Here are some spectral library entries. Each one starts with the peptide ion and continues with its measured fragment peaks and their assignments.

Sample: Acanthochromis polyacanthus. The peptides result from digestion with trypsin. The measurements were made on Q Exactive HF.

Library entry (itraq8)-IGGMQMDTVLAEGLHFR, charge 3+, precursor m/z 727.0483
101.071/20 immonium Q
102.055/3 immonium E
104.053/84 immonium M
104.061/3
106.049/2
110.072/36 immonium H
129.066/7
136.076/3
139.087/11
141.093/3
141.103/6
143.100/16
145.110/10
147.108/13
149.116/10
155.117/3
157.097/3
157.134/10 internal-LA-CO
158.093/6 y(1)-NH3
161.111/6
167.082/2
171.076/3
173.092/6 internal-AE-CO
173.128/10 internal-TV-CO
175.119/32 y(1)
185.128/11 internal-LA
185.165/6 internal-VL-CO
199.071/10 internal-DT-H2O
201.088/3 internal-AE
201.123/8 internal-TV
201.183/20
203.184/2
205.191/8
213.159/3 internal-VL
217.082/19 internal-DT
219.194/19
223.201/7
247.075/11 internal-MD
260.106/8 internal-MQ
263.117/2
270.145/5
285.135/8 internal-HF
298.139/3
305.166/3 y(2)-NH3
305.208/23
308.171/6 internal-GLH
322.187/20 y(2)
330.111/20 internal-MDT-H2O
348.122/7 internal-MDT
357.122/3
374.150/6 internal-GGMQ
375.133/6 internal-QMD
390.298/9 a(1)
415.221/2 y(7)(2+)
417.293/6
418.294/79 b(1)
440.159/3
442.221/14 y(3)-NH3
451.316/8
459.248/21 y(3)
475.316/17 b(2)
531.329/3
532.338/56 b(3)
569.781/2
572.332/8 y(4)
580.355/2
612.324/6 y(5)-NH3
620.215/3
629.352/66 y(5)
635.390/11 a(4)
655.328/3
662.378/2
663.378/41 b(4)
680.398/6
740.384/6 y(6)-H2O
741.373/3 y(6)-NH3
758.393/54 y(6)
763.441/8 a(5)
790.432/3
791.437/78 b(5)
812.404/7 y(7)-NH3
829.431/100 y(7)
894.483/3 a(6)
905.436/3
922.480/12 b(6)
925.491/7 y(8)-NH3
942.515/97 y(8)
1036.508/2
1037.507/22 b(7)
1041.582/18 y(9)
1067.463/2
1094.529/7
1120.538/30 b(8)-H2O
1138.555/21 b(8)
1142.640/14 y(10)
1143.626/6
1219.598/6 b(9)-H2O
1237.608/8 b(9)
1257.669/14 y(11)
1388.695/5 y(12)
P(correct): 99%

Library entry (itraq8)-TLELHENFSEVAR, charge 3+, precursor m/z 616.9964
101.072/3
102.055/13 immonium E
104.053/3
109.276/3
110.072/100 immonium H
136.076/3
139.087/8
141.103/4
143.100/15
145.109/11
147.108/10
149.117/9
157.097/4
158.092/3 y(1)-NH3
160.088/8
161.111/13
162.094/4
163.098/9
165.117/10
166.101/11
169.098/2
175.119/24 y(1)
201.183/27
203.183/2
205.190/10
219.194/18
223.202/3
234.124/2
251.150/3 internal-LH
272.172/3
288.202/3
304.301/4
305.209/4
323.222/3
345.224/3 y(3)
388.249/4
406.261/4 b(1)
415.272/2
418.294/12
433.267/3
434.253/4
451.316/8
474.262/3 y(4)
519.344/4 b(2)
547.339/4
561.303/3 y(5)
609.347/12
648.386/31 b(3)
649.374/5
708.369/4 y(6)
761.468/13 b(4)
805.408/3
822.415/14 y(7)
951.449/18 y(8)
1051.499/4
1088.513/3 y(9)
1128.494/3
P(correct): 99%

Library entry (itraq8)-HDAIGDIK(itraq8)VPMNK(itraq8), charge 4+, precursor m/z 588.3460
101.072/3
101.088/3
102.056/3
104.053/5 immonium M
105.096/2
110.072/73 immonium H
112.087/2
129.102/3
130.068/2
136.075/11
139.087/24
141.093/6
141.103/18
143.100/39
143.111/2
145.110/31
147.108/25
149.116/23
153.102/5
157.097/12
158.081/2
158.093/2
159.104/6
160.088/8
161.111/22
162.095/5
163.098/8
163.111/3
165.117/12
166.102/9
170.100/3
175.119/22
183.149/6
187.126/3
188.111/3
188.152/2
192.160/2
201.105/6
201.183/100
203.184/15
205.190/38
211.145/2
212.674/3
212.694/3
213.087/2
219.193/67
221.194/12
221.638/7 b(1)(2+)
223.201/27
233.133/3
235.118/2
253.078/2
257.092/2
257.159/7
274.187/10
279.151/16 b(2)(2+)
292.675/2
304.221/2
305.210/39 tag ion
314.669/14 b(3)(2+)
323.220/16
357.215/2
366.178/2
369.256/3
370.190/6
371.215/2 b(4)(2+)
376.246/11
388.285/8
404.279/3
418.294/8
426.773/6
440.279/7
442.271/3 b(1)
451.315/42 y(1)
457.238/6 b(6)(2+)
461.301/8
485.310/3
513.306/10
522.318/3
523.315/2
550.392/2
557.298/8 b(2)
565.362/14 y(2)
570.362/5
571.315/2
580.365/3
621.428/5
628.335/6 b(3)
645.434/3
696.401/2 y(3)
718.435/10 internal-GDIK(itraq8)
720.488/2
776.454/2
793.449/18 y(4)
913.461/6 b(6)
1026.471/2
P(correct): 99%